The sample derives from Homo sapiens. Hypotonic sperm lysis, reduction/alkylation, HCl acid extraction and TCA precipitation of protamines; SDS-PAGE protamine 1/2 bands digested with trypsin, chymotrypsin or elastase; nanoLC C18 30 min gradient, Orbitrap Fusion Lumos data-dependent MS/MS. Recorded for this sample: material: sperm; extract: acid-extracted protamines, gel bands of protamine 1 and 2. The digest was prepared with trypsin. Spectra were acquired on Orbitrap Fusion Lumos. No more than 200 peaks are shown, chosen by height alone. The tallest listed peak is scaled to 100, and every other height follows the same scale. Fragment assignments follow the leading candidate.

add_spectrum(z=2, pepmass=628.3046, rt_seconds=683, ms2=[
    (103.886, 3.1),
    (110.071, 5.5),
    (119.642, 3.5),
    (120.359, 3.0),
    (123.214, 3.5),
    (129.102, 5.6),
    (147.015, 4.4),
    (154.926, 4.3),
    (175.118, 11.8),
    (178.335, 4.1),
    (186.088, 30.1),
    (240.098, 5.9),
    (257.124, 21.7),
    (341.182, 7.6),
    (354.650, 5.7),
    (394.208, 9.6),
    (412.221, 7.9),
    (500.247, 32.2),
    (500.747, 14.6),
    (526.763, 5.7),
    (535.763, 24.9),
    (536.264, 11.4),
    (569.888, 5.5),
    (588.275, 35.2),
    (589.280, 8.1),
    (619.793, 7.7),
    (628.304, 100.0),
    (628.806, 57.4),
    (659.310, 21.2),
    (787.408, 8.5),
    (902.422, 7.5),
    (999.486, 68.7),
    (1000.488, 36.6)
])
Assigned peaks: {"175.118": "y1 +R", "588.275": "y6", "659.310": "y7 +A", "787.408": "y8 +K", "394.208": "y8 2+", "902.422": "y9 +D", "999.486": "y10 +P", "500.247": "y10 2+", "535.763": "y11 2+ +A", "186.088": "b2 +NA", "257.124": "b3 +A", "526.763": "y11-H2O 2+", "240.098": "b3-NH3", "619.793": "parent-NH3 2+", "628.304": "parent 2+", "341.182": "int(PDK)", "412.221": "int(APDK)", "500.747": "y10 2+ isotope", "536.264": "y11 2+ isotope", "589.280": "y6 isotope", "628.806": "parent 2+ isotope", "1000.488": "y10 isotope"}
Potential peptides:
1. NAAPDKAPGSGDR | very high, 99%
Modifications: none; Chemical formula: C50H82N18O20; Monoisotopic mass: 1254.5953 Da; Intensity explained: 92%; Backbone bonds with an ion: 7 of 12; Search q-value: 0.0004; Protein: A-kinase anchor protein 3 (AKAP3, O75969); Residues: 189-201